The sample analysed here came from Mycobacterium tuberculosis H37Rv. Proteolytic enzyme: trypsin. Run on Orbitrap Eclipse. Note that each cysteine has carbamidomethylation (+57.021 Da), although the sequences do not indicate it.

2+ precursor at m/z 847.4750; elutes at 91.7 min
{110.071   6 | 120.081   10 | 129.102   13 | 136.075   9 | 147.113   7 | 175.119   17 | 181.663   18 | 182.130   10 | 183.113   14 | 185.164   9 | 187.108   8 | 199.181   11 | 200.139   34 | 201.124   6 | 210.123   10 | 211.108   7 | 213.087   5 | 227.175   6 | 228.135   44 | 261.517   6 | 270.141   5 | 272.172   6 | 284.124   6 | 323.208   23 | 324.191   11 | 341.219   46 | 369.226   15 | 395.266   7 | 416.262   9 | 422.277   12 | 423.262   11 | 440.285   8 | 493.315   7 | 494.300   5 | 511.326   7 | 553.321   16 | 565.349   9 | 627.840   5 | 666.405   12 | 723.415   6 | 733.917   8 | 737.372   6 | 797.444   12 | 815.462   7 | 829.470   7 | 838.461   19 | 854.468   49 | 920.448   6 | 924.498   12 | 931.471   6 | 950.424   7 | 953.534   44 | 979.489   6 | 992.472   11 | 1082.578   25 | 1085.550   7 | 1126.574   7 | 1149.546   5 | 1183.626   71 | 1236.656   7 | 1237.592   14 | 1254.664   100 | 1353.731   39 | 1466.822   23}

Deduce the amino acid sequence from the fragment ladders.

Neutral mass 1692.935 Da (precursor m/z 847.4750, 2+).

y series, reading in from the C-terminus, initial value water plus a proton (19.018):
y1 175.119: +156.101 = R
y3 416.262: +241.143 = a gap that fits L/I + Q (order open)
y4 553.321: +137.059 = H
y5 666.405: +113.084 = L/I
y6 797.444: +131.039 = M
y7 854.468: +57.024 = G
y8 953.534: +99.066 = V
y9 1082.578: +129.044 = E
y10 1183.626: +101.048 = T
y11 1254.664: +71.038 = A
y12 1353.731: +99.067 = V
y13 1466.822: +113.091 = L/I
Remainder from the last y ion to MH+: 227.12 = a gap that fits A + R, or L/I + N, or Q + V (order open)

Beginning at a proton (1.007), read the b ions from the N-terminus:
b2 228.135: +227.128 = a gap that fits A + R, or L/I + N, or Q + V (order open)
b3 341.219: +113.084 = L/I
b4 440.285: +99.066 = V
b5 511.326: +71.041 = A

Putting the steps together: [227.128 Da]LVATEVGMLH[241.143 Da]R. This is not a full sequence. I and L are not distinguished.

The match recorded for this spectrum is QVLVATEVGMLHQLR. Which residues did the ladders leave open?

227.128 = QV (calculated 227.127)
241.143 = QL (calculated 241.143)
The peptide's calculated mass is 1692.935 Da.

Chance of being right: 0.99
Annotation: H immonium 110.071, y1 175.119, a2 200.139, b2-18 210.123, b2-17 211.108, b2 228.135, b3-18 323.208, b3-17 324.191, b3 341.219, y3 416.262, b4-18 422.277, b4-17 423.262, b4 440.285, b5-18 493.315, b5-17 494.300, b5 511.326, y4 553.321, y11^2+ 627.840, y5 666.405, y13^2+ 733.917, y6 797.444, y7 854.468, y8 953.534, y9 1082.578, y10 1183.626, y11-18 1236.656, y11 1254.664, y12 1353.731, y13 1466.822